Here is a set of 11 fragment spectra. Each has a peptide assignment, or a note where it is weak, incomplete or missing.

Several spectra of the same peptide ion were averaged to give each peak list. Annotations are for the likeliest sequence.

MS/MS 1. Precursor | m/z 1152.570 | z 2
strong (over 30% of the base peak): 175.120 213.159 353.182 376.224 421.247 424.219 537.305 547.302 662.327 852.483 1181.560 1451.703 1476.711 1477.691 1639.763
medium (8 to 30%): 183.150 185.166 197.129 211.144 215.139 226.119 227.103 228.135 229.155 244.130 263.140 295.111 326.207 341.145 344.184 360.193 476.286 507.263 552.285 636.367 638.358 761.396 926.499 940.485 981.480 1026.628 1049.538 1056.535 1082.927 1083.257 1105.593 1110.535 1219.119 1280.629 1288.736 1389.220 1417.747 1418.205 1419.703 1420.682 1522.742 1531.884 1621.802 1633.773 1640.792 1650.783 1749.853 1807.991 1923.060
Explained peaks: 175.120 is y1; 1049.538 is y9; 1419.703 is y13; 1476.711 is y14; 1639.763 is y15; 421.247 is b4; 552.285 is b5; 1621.802 is y15-H2O; 1650.783 is b16-H2O; 1477.691 is y14 M+1; 1640.792 is y15 M+1
Best candidate: Q(-17.03)VLPMLYGPEGSANEVLQGYR (prob. 0.90)
Share of listed intensity explained: 20%

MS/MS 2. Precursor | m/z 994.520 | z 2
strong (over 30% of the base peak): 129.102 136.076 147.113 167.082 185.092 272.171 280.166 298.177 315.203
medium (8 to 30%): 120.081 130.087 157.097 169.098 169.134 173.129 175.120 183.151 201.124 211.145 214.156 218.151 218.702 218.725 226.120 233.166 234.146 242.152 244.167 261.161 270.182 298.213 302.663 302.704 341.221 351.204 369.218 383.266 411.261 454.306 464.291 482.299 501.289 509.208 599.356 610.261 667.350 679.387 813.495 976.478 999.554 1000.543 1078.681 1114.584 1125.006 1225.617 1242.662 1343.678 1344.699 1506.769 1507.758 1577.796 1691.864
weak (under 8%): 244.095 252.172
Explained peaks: 147.113 is y1; 218.151 is y2; 315.203 is y3; 599.356 is y6; 813.495 is y8; 999.554 is y10; 1114.584 is y11; 1242.662 is y12; 1343.678 is y13; 1506.769 is y14; 1577.796 is y15; 185.092 is b2; 298.177 is b3; 411.261 is b4; 482.299 is b5; 129.102 is y1-H2O; 130.087 is y1-NH3; 201.124 is y2-NH3; 1225.617 is y12-NH3; 167.082 is b2-H2O; 280.166 is b3-H2O; 464.291 is b5-H2O; 157.097 is a2; 270.182 is a3; 383.266 is a4; 454.306 is a5; 169.098 is PA internal; 226.120 is QP internal; 244.095 is QD internal; 298.213 is IIA internal; 136.076 is Imm-Y; 1000.543 is y10 M+1; 1344.699 is y13 M+1; 1507.758 is y14 M+1
Best candidate: PSIIAYTQDGETLVGQPAK (prob. 0.99)
Share of listed intensity explained: 68%

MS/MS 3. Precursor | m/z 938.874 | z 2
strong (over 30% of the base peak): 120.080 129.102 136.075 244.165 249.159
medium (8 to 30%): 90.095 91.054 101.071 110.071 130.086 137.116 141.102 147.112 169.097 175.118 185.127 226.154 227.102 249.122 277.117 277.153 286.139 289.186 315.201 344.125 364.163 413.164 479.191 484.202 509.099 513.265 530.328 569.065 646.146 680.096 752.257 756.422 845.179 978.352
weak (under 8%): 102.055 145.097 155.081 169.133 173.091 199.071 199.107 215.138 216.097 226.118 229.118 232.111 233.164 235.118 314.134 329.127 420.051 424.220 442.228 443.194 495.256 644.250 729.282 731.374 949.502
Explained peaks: 147.112 is y1; 364.163 is y3; 479.191 is y4; 729.282 is y6; 199.071 is b2; 413.164 is b4; 484.202 is b5; 129.102 is y1-H2O; 130.086 is y1-NH3; 286.139 is VDA internal; 136.075 is Imm-Y
Best candidate: Q(-17.03)SVDAMLM(+15.99)TGDSYDC(+57.02)GK (prob. 0.60); or Q(-17.03)SVDAM(+15.99)LMTGDSYDC(+57.02)GK (prob. 0.25)
Positional isomers that this scan does not fully resolve.

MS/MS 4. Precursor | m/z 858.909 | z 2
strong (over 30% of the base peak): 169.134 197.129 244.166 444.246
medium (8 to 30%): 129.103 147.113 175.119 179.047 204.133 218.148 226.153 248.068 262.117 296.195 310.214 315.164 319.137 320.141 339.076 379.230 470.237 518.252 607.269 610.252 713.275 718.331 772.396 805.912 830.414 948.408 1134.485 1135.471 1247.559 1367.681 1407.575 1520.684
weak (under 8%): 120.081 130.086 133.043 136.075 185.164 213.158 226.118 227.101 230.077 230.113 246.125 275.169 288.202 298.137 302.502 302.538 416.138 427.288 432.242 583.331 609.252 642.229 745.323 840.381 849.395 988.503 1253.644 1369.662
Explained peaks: 147.113 is y1; 204.133 is y2; 275.169 is y3; 518.252 is y5; 718.331 is y7; 948.408 is y9; 1134.485 is y11; 1247.559 is y12; 1407.575 is y13; 1520.684 is y14; 197.129 is b2; 310.214 is b3; 470.237 is b4; 583.331 is b5; 129.103 is y1-H2O; 130.086 is y1-NH3; 169.134 is a2; 133.043 is Imm-C(cam); 1135.471 is y11 M+1
Best candidate: PVLC(+57.02)IGETEAENEAGK (prob. 0.99)
Share of listed intensity explained: 35%

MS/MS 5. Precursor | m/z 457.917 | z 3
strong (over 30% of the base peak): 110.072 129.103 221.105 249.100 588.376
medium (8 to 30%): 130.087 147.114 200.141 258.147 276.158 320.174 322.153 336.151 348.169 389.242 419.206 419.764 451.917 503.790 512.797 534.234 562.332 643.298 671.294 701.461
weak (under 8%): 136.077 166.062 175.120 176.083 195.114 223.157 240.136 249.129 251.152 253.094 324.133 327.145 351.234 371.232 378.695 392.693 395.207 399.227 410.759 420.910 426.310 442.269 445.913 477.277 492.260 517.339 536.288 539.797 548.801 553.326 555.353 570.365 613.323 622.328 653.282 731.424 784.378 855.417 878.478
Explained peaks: 147.114 is y1; 276.158 is y2; 389.242 is y3; 517.339 is y4; 588.376 is y5; 701.461 is y6; 351.234 is y6++; 419.764 is y7++; 477.277 is y8++; 512.797 is y9++; 562.332 is y10++; 420.910 is y11+++; 249.100 is b2; 348.169 is b3; 419.206 is b4; 534.234 is b5; 671.294 is b6; 336.151 is b6++; 784.378 is b7; 392.693 is b7++; 855.417 is b8; 492.260 is b9++; 548.801 is b10++; 613.323 is b11++; 129.103 is y1-H2O; 130.087 is y1-NH3; 258.147 is y2-H2O; 371.232 is y3-H2O; 570.365 is y5-H2O; 410.759 is y7-H2O++; 503.790 is y9-H2O++; 553.326 is y10-H2O++; 653.282 is b6-H2O; 327.145 is b6-H2O++; 539.797 is b10-H2O++; 221.105 is a2; 320.174 is a3; 643.298 is a6; 451.917 is prec-H2O+++; 200.141 is AK internal; 223.157 is HL-CO internal; 251.152 is HL internal; 253.094 is DH internal; 324.133 is ADH internal; 426.310 is LAKL internal; 442.269 is AKLE internal; 110.072 is Imm-H
Best candidate: Q(-17.03)HVADHLAKLEK (prob. 0.99)
Share of listed intensity explained: 88%

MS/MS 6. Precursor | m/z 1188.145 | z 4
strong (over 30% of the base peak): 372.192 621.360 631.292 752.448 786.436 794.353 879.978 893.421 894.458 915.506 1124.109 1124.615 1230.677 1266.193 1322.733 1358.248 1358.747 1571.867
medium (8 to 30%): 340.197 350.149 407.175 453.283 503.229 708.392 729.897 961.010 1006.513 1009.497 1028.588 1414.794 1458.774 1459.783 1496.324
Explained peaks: 621.360 is y5; 708.392 is y6; 1009.497 is y8; 1124.109 is y18++; 1230.677 is y20++; 1266.193 is y21++; 1322.733 is y22++; 1358.248 is y23++; 1414.794 is y24++; 1496.324 is y25++; 372.192 is b3; 503.229 is b4; 631.292 is b5; 794.353 is b6; 893.421 is b7; 1006.513 is b8; 1459.783 is b12; 879.978 is b14++; 350.149 is WY internal; 407.175 is FMQ internal; 1124.615 is y18++ M+1; 1358.747 is y23++ M+1
Best candidate: Q(-17.03)IFMQYVLPN(+0.98)KLLWYIAIANVFVYLLRYGILDWSPTYLK (prob. 0.85)
Share of listed intensity explained: 71%

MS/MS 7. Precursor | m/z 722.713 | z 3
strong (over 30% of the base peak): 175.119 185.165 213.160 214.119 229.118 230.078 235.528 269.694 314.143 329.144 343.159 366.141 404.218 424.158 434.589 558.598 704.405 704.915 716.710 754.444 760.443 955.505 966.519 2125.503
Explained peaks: 175.119 is y1; 404.218 is y4; 966.519 is y10; 704.405 is y14++; 955.505 is y18++; 314.143 is b3; 716.710 is prec-H2O+++; 704.915 is y14++ M+1
Best candidate: QQGC(+57.02)WVTAIRPPTVPAGTAR (prob. 0.90)
Share of listed intensity explained: 41%

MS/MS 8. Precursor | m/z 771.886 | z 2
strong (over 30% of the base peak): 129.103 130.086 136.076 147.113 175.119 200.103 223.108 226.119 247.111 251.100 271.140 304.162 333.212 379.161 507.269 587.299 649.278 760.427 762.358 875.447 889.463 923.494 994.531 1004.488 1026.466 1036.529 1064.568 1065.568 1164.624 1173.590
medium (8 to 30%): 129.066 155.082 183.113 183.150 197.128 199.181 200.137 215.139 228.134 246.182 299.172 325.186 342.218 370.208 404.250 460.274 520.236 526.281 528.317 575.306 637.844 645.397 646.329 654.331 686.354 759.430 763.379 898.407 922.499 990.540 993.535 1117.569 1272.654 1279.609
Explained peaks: 175.119 is y1; 304.162 is y2; 520.236 is y4; 649.278 is y5; 762.358 is y6; 875.447 is y7; 1004.488 is y8; 1117.569 is y9; 226.119 is b2; 763.379 is prec-NH3++
Best candidate: PQAELELLETDER (prob. 0.99)
Share of listed intensity explained: 17%

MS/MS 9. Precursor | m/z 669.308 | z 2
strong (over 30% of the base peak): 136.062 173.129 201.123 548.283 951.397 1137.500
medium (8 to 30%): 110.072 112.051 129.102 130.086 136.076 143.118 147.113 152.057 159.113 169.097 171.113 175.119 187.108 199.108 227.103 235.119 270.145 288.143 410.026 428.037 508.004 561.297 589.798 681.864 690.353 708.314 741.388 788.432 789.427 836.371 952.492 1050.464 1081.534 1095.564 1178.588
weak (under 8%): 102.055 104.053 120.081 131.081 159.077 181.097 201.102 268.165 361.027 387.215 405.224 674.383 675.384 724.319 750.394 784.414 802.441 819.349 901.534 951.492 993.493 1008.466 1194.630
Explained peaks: 147.113 is y1; 724.319 is y6; 1008.466 is y9; 199.108 is b2; 129.102 is y1-H2O; 130.086 is y1-NH3; 181.097 is b2-H2O; 171.113 is a2; 104.053 is Imm-M; 110.072 is Imm-H
Best candidate: PTMGNLHDGHMK (prob. 0.90)
Share of listed intensity explained: 14%

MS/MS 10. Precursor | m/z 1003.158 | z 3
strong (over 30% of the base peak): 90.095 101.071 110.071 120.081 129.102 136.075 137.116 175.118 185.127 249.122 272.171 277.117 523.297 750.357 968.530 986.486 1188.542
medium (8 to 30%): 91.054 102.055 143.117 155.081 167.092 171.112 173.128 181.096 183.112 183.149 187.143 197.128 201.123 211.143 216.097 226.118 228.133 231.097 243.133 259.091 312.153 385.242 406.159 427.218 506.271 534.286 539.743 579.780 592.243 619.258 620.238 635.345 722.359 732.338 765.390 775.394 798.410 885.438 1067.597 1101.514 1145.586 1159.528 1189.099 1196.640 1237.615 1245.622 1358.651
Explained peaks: 175.118 is y1; 635.345 is y6; 798.410 is y7; 885.438 is y8; 986.486 is y9; 1101.514 is y10; 1188.542 is y11; 1358.651 is y13; 750.357 is b7; 1245.622 is y24-H2O++; 619.258 is b6-H2O; 620.238 is b6-NH3; 732.338 is b7-H2O; 1159.528 is b11-NH3; 579.780 is b11-H2O++; 722.359 is b14-H2O++; 101.071 is a1; 427.218 is PTLD internal; 110.071 is Imm-H; 136.075 is Imm-Y
Best candidate: QAQDGHLPTLDLTASTGISDTSYSGSKTR (prob. 0.90)
Share of listed intensity explained: 35%

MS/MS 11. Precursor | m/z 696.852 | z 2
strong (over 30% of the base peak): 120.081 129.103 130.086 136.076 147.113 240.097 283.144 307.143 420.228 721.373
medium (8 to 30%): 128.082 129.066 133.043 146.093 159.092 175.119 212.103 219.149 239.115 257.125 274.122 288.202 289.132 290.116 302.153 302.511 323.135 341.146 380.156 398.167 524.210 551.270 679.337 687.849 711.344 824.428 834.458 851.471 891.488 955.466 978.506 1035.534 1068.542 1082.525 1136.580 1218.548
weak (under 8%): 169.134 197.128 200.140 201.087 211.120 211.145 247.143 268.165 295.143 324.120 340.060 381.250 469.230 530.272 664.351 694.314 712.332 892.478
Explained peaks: 147.113 is y1; 307.143 is y2; 420.228 is y3; 551.270 is y4; 664.351 is y5; 721.373 is y6; 834.458 is y7; 891.488 is y8; 978.506 is y9; 1035.534 is y10; 1136.580 is y11; 257.125 is b2; 129.103 is y1-H2O; 130.086 is y1-NH3; 289.132 is y2-H2O; 290.116 is y2-NH3; 239.115 is b2-H2O; 240.097 is b2-NH3; 341.146 is b3-NH3; 398.167 is b4-NH3; 711.344 is b8-H2O; 712.332 is b8-NH3; 824.428 is b9-H2O; 955.466 is b10-H2O; 1068.542 is b11-H2O; 687.849 is prec-H2O++; 274.122 is IC(+57.02) internal; 302.153 is GLM internal; 133.043 is Imm-C(cam); 892.478 is y8 M+1
Best candidate: QQTGSGLGLMIC(+57.02)K (prob. 0.99)
Share of listed intensity explained: 58%

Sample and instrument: The sample under study is from Escherichia coli. Fragmented using HCD.